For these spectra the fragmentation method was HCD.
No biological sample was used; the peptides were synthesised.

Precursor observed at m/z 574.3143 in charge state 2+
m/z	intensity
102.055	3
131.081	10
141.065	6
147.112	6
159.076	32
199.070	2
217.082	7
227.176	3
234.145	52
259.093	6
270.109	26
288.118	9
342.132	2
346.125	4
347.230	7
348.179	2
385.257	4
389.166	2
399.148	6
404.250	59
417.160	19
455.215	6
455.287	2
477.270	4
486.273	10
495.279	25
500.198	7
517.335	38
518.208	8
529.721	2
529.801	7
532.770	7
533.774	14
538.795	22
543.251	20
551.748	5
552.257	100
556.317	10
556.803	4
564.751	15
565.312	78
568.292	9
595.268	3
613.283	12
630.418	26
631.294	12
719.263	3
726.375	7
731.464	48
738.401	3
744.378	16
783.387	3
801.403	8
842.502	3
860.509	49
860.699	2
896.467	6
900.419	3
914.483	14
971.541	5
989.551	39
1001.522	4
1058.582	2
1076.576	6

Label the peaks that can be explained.
147.112 y1+ +K, 234.145 y2+ +S, 347.230 y3+ +I, 404.250 y4+ +G, 517.335 y5+ +L, 630.418 y6+ +L, 731.464 y7+ +T, 860.509 y8+ +E, 989.551 y9+ +E, 495.279 y9++, 1076.576 y10+ +S, 538.795 y10++, 159.076 b2+ +AS, 288.118 b3+ +E, 417.160 b4+ +E, 518.208 b5+ +T, 631.294 b6+ +L, 744.378 b7+ +L, 801.403 b8+ +G, 914.483 b9+ +I, 1001.522 b10+ +S, 842.502 y8-H2O+, 971.541 y9-H2O+, 486.273 y9-H2O++, 1058.582 y10-H2O+, 141.065 b2-H2O+, 270.109 b3-H2O+, 399.148 b4-H2O+, 500.198 b5-H2O+, 613.283 b6-H2O+, 726.375 b7-H2O+, 783.387 b8-H2O+, 896.467 b9-H2O+, 131.081 a2+, 389.166 a4+, 565.312 prec-H2O++, 199.070 internal SE-H2O, 217.082 internal SE, 227.176 internal LL, 259.093 internal EE, 346.125 internal SEE, 102.055 Imm-E

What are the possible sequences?
ASEETLLGISK
Assignment confidence: 0.99

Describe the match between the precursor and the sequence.
A theoretical m/z of 574.3139 puts the error at +0.7 ppm.